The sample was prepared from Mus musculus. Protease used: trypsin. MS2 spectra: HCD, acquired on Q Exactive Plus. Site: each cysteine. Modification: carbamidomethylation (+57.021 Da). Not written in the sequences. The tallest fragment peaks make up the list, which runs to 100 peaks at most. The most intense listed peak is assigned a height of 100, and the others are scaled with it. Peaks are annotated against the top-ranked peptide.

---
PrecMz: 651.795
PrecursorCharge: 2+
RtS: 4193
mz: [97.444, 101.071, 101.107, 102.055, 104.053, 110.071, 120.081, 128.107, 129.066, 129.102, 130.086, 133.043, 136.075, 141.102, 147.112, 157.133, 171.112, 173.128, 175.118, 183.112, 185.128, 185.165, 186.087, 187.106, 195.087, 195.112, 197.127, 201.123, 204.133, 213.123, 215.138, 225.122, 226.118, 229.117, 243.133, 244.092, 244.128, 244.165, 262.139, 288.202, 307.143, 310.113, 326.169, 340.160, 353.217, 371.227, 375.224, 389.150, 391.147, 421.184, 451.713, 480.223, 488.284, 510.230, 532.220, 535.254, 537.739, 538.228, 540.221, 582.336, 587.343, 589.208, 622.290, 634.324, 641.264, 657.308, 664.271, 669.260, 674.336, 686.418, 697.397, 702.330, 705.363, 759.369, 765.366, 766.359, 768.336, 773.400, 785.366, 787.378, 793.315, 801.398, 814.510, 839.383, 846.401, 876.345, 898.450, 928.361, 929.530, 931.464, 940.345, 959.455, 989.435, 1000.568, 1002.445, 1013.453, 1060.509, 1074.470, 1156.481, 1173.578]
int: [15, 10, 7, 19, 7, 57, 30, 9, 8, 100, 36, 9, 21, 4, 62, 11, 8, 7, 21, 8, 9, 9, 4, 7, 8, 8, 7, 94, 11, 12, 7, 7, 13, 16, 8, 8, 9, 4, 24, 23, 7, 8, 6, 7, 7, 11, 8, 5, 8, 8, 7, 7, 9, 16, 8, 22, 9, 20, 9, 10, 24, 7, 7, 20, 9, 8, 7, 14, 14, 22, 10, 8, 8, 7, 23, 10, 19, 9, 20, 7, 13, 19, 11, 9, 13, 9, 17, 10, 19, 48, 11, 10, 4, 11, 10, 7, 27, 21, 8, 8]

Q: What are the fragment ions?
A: K immonium 101.107, M immonium 104.053, H immonium 110.071, y1-H2O 129.102, y1-NH3 130.086, C(cam) immonium 133.043, y1 147.112, a2 201.123, b2 229.117, y2-H2O 244.128, y2 262.139, DGH internal 310.113, y3 375.224, CLD internal 389.150, MVC internal 391.147, y7^2 451.713, y8^2 480.223, a5 510.230, y4 535.254, y9^2 537.739, b5 538.228, y5 634.324, b6 669.260, y6 765.366, b7 768.336, b8 928.361, y8 959.455, y9 1074.470, b10 1156.481

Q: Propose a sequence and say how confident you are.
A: DIDGHMVCLDK - 0.99